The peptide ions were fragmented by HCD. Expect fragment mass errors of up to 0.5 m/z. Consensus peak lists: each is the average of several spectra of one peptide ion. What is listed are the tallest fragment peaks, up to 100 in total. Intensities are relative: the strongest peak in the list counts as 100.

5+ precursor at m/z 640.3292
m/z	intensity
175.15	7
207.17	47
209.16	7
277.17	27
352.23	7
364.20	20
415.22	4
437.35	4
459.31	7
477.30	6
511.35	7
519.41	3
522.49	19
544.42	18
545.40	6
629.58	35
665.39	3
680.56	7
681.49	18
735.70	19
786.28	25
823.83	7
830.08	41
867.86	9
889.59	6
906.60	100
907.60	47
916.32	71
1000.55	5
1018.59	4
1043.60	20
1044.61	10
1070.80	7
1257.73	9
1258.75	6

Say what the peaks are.
- 175.15: y1 +R
- 544.42: y5
- 681.49: y6 +H
- 906.60: y8 +PQ
- 1043.60: y9 +H
- 522.49: y9^2
- 1257.73: y11 +TL
- 629.58: y11^2
- 735.70: y13^2 +VI
- 786.28: y14^2 +T
- 867.86: y15^2 +Y
- 916.32: y16^2 +P
- 680.56: y18^3 +HA
- 1070.80: y19^2 +T
- 830.08: y22^3 +PSY
- 511.35: b4
- 889.59: y8-NH3
- 364.20: b3-H2O
- 207.17: a2
- 545.40: y5 isotope
- 907.60: y8 isotope
- 1044.61: y9 isotope
- 1258.75: y11 isotope

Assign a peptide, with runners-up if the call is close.
FSFELSPSYTHAPYTVITLHPQHGAQIR
Match confidence: very high
Close rivals: -

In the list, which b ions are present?
b4.

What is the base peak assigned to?
m/z 906.60 is y8: the last 8 residues (PQHGAQIR), charge 1+.

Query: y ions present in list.
y1, y5, y6, y8, y9, y11, y13, y14, y15, y16, y18, y19 and y22.